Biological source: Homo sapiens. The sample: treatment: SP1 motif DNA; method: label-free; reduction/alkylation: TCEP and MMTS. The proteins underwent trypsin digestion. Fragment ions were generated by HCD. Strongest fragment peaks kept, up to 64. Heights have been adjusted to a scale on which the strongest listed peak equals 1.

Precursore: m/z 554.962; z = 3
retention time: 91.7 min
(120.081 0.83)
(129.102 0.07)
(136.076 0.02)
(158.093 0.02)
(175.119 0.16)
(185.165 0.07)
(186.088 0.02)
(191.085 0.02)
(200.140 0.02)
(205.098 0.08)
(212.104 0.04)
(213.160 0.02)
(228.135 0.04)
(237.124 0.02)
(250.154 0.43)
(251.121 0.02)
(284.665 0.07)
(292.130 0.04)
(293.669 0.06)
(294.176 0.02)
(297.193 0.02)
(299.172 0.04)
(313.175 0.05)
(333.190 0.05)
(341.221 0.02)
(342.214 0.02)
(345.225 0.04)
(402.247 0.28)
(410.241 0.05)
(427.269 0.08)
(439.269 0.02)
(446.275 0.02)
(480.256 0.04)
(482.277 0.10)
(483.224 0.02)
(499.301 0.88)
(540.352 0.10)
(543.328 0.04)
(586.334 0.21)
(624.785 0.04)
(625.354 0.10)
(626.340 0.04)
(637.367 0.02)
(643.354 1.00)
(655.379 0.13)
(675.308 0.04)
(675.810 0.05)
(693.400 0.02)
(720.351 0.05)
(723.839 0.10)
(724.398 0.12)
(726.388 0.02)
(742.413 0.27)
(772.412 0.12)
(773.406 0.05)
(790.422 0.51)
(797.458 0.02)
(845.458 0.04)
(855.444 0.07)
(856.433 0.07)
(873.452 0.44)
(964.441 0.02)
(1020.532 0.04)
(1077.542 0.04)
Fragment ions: 175.12 y1+ +R, 345.23 y3+ +GL, 402.25 y4+ +G, 499.30 y5+ +P, 250.15 y5++, 586.33 y6+ +S, 293.67 y6++, 643.35 y7+ +G, 790.42 y8+ +F, 200.14 b2+ +KA, 427.27 b4+ +NL, 540.35 b5+ +L, 655.38 b6+ +D, 742.41 b7+ +S, 873.45 b8+ +M, 1077.54 b10+ +FG, 158.09 y1-NH3+, 482.28 y5-NH3+, 284.67 y6-H2O++, 313.18 y7-H2O++, 772.41 y8-H2O+, 410.24 b4-NH3+, 637.37 b6-H2O+, 724.40 b7-H2O+, 855.44 b8-H2O+, 856.43 b8-NH3+, 845.46 a8+, 186.09 internal AN, 205.10 internal FG, 212.10 internal PGG, 228.14 internal NL, 292.13 internal FGS, 299.17 internal ANL, 341.22 internal NLL, 120.08 imm F
Top hit: KANLLDSMFGSPGGLR (confidence 0.99)
Modifications: none
Formula: C72H119N21O22S
Monoisotopic mass: 1661.8559 Da
Intensity explained: 86%
Cleavages seen: 12 of 15
Species: Homo sapiens
Measured neutral mass: 1661.864 Da
Residues whose order the peaks leave open: K1-A2, N3-L4, G14-L15